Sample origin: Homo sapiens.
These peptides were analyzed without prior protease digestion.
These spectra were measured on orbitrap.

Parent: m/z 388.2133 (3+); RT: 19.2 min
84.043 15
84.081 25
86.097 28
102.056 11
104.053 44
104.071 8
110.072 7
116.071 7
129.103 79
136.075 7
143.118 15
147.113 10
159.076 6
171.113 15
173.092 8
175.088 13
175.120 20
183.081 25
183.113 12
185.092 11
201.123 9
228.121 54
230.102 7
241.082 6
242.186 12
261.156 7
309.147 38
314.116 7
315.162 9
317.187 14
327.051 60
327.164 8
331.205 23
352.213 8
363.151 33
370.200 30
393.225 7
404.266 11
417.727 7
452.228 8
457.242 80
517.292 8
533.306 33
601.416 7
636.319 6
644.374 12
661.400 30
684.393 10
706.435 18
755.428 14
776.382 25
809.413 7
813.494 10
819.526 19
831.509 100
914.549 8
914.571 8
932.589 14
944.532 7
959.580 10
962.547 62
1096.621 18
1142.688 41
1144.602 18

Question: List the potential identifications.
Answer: {"EAMGIKETRK": "very strong"}

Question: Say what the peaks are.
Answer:
ion	m/z
y_7	831.51
y_1-H2O	129.10
y_8	962.55
immonium M	104.05
y_4	533.31
y_5	661.40
immonium L/I	86.10
immonium K-NH3	84.08
y_5²⁺	331.21
y_5-NH3	644.37
y_3	404.27
a_1	102.06
y_7-H2O	813.49
y_1	147.11
a_2	173.09
y_9²⁺	517.29
y_8-H2O	944.53
b_3-H2O	314.12

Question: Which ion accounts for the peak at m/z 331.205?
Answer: m/z 331.205 is assigned as y_5²⁺, that is, the last 5 residues (KETRK), charge 2+.

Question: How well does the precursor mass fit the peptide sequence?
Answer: The calculated m/z equals 388.2131; accordingly, the error equals +0.4 ppm.

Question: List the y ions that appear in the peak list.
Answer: y1, y3, y4, y5, y7, y8 and y9.